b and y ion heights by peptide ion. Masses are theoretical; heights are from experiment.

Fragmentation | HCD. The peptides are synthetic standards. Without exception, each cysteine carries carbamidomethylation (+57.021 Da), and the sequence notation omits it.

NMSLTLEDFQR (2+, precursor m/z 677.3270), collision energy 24
```
175.119 50 = y1
246.091 560 = b2
303.178 40 = y2
333.123 170 = b3
446.207 40 = b4
450.246 80 = y3
454.727 10 = y7++
547.254 100 = b5
554.785 30 = y9++
565.273 160 = y4
620.306 40 = y10++
660.339 20 = b6
694.315 410 = y5
789.381 20 = b7
807.400 410 = y6
904.408 20 = b8
908.447 940 = y7
1021.531 400 = y8
1108.563 1000 = y9
1239.604 10 = y10
```

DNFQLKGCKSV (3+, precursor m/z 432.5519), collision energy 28
```
118.086 200 = y1
205.118 200 = y2
230.077 330 = b2
247.126 20 = y4++
275.636 20 = y5++
333.213 90 = y3
339.684 290 = y6++
377.146 110 = b3
396.226 780 = y7++
460.255 260 = y8++
533.789 1000 = y9++
550.265 340 = y5
590.811 100 = y10++
678.360 100 = y6
746.383 20 = b6
791.444 140 = y7
803.405 20 = b7
```

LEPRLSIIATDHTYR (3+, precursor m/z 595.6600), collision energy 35
```
175.119 320 = y1
243.134 280 = b2
288.648 380 = y4++
338.182 160 = y2
346.162 140 = y5++
348.706 80 = b6++
396.685 180 = y6++
405.248 50 = b7++
432.204 230 = y7++
439.230 430 = y3
461.790 20 = b8++
488.746 70 = y8++
496.288 50 = b4
576.289 1000 = y4
609.372 30 = b5
691.316 360 = y5
696.404 440 = b6
771.923 700 = y13++
792.363 530 = y6
809.488 910 = b7
836.444 60 = y14++
863.401 730 = y7
922.572 200 = b8
976.485 140 = y8
993.609 110 = b9
1089.569 20 = y9
1094.657 10 = b10
1209.684 100 = b11
1289.685 20 = y11
```

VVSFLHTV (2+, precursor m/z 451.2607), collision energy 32
```
110.071 830 = H immonium
118.086 20 = y1
199.144 640 = b2
219.134 90 = y2
286.176 40 = b3
352.192 120 = y6++
356.193 1000 = y3
392.721 10 = b7++
401.727 10 = y7++
433.245 10 = b4
469.277 200 = y4
616.345 110 = y5
703.377 880 = y6
784.435 130 = b7
802.446 180 = y7
```

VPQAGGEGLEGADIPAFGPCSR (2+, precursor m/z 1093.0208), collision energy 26
```
175.119 20 = y1
197.128 40 = b2
262.151 20 = y2
325.187 60 = b3
396.224 110 = b4
453.246 50 = b5
510.267 30 = b6
519.234 100 = y4
576.256 310 = y5
639.310 150 = b7
696.331 40 = b8
723.324 130 = y6
794.361 50 = y7
809.415 110 = b9
891.414 1000 = y8
930.931 20 = y19++
938.458 150 = b10
994.960 30 = y20++
995.479 70 = b11
1004.498 250 = y9
1043.487 340 = y21++
1066.516 70 = b12
1119.525 120 = y10
1181.543 180 = b13
1190.562 40 = y11
1247.584 230 = y12
1294.627 330 = b14
1376.626 150 = y13
1462.717 30 = b16
1489.710 30 = y14
1546.732 130 = y15
1609.786 60 = b17
1666.807 10 = b18
1675.774 30 = y16
1732.796 40 = y17
1789.817 90 = y18
1860.854 50 = y19
1988.913 30 = y20
```

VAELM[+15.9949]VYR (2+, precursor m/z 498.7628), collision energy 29
```
171.113 770 = b2
175.119 110 = y1
292.647 60 = y4++
300.155 280 = b3
338.182 300 = y2
349.189 150 = y5++
413.239 30 = b4
413.710 20 = y6++
437.251 320 = y3
449.229 130 = y7++
560.275 30 = b5
584.286 450 = y4
697.370 620 = y5
826.413 1000 = y6
897.450 970 = y7
```

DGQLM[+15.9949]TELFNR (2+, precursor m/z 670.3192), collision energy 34
```
173.056 270 = b2
175.119 180 = y1
289.162 180 = y2
301.114 680 = b3
414.198 160 = b4
436.230 370 = y3
549.314 480 = y4
561.234 30 = b5
678.357 370 = y5
779.405 1000 = y6
926.440 520 = y7
1039.524 250 = y8
```

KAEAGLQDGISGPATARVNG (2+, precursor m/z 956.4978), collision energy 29
```
200.139 91 = b2
329.182 273 = b3
400.219 182 = b4
457.241 91 = b5
516.289 182 = y5
570.325 364 = b6
617.337 182 = y6
698.383 182 = b7
785.426 273 = y8
812.426 182 = b17++
813.410 545 = b8
842.448 545 = y9
861.960 91 = b18++
918.982 182 = b19++
929.480 1000 = y10
983.516 273 = b10
1042.564 91 = y11
1070.548 91 = b11
1099.585 909 = y12
1214.612 455 = y13
1342.671 273 = y14
1512.776 91 = y16
```

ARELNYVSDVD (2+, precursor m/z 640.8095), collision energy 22
```
134.045 30 = y1
233.113 350 = y2
348.140 60 = y3
374.193 90 = b6++
423.727 420 = b7++
435.172 280 = y4
467.243 60 = b8++
470.272 30 = b4
524.757 900 = b9++
534.241 60 = y5
574.291 310 = b10++
584.315 130 = b5
747.378 280 = b6
846.447 550 = b7
933.479 220 = b8
1048.506 1000 = b9
```

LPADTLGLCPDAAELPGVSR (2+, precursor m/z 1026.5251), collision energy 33
```
175.119 160 = y1
211.144 140 = b2
262.151 100 = y2
282.181 30 = b3
397.208 170 = b4
418.241 40 = y4
498.256 330 = b5
515.294 680 = y5
611.340 50 = b6
628.378 300 = y6
668.361 130 = b7
757.420 90 = y7
781.445 30 = b8
828.425 130 = y16++
899.495 460 = y9
941.476 80 = b9
969.983 40 = y19++
1111.574 1000 = y11
1271.605 490 = y12
1384.689 150 = y13
1441.710 520 = y14
1554.794 80 = y15
```

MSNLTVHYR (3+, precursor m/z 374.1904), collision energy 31
```
175.119 270 = y1
219.080 40 = b2
238.124 200 = y3++
287.658 80 = y4++
338.182 510 = y2
394.724 90 = y6++
451.746 20 = y7++
475.241 720 = y3
495.262 30 = y8++
574.310 610 = y4
675.357 1000 = y5
788.441 320 = y6
```

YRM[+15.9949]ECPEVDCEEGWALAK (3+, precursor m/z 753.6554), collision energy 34
```
147.113 315 = y1
218.150 424 = y2
320.172 76 = b2
331.234 304 = y3
378.644 130 = b5++
402.271 457 = y4
427.170 87 = b6++
491.691 207 = b7++
532.247 217 = y9++
541.226 98 = b8++
588.350 141 = y5
596.250 370 = b4
645.372 446 = y6
756.280 1000 = b5
774.414 337 = y7
903.457 250 = y8
982.376 576 = b7
1063.488 239 = y9
1081.444 152 = b8
1178.515 272 = y10
1196.471 130 = b9
1277.583 130 = y11
```